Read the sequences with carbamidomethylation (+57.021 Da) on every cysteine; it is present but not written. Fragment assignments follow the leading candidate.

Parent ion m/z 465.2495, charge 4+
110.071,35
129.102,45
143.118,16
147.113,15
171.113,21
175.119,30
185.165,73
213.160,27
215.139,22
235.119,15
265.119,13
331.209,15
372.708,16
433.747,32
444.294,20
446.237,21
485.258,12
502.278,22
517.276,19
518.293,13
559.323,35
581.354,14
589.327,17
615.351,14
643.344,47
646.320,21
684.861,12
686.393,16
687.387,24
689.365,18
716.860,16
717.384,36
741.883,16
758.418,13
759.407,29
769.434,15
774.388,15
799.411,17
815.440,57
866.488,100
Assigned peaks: 175.119: y1 +R, 444.294: y4 +GVL, 581.354: y5 +H, 769.434: y7 +ST, 866.488: y8 +P, 433.747: y8++, 502.278: y9++ +H, 643.344: y12++ +GPQ, 716.860: y13++ +M(ox), 213.160: b2 +IV, 684.861: y13-CH4SO++, 185.165: a2, 235.119: HP internal, 110.071: immonium H
Match: IVVNM(ox)GPQHPSTHGVLR
How sure: 0.99
Modified residues: oxidation on M5 | Chemical formula: C80H132N26O23S | Bond coverage: 9 of 16 | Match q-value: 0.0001 | From protein: NADH-quinone oxidoreductase subunit D (nuoD, P9WJH5) | Location: 39-55 | Species: Mycobacterium tuberculosis | Observed mass: 1856.969 Da | Residues whose order the peaks leave open: I1-V2, V3-N4, G6-Q8, S11-T12, G14-L16
Probable second peptide in the scan: AVLEAVGDR, 2+, precursor 465.26. Ions: 171.113: b2, 446.237: y4, 517.276: y5, 646.320: y6, 759.407: y7

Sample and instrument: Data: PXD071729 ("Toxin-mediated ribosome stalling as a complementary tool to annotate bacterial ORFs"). Material from Mycobacterium tuberculosis H37Rv was analysed. Enzymatic digestion was performed using trypsin. Instrument | Orbitrap Eclipse.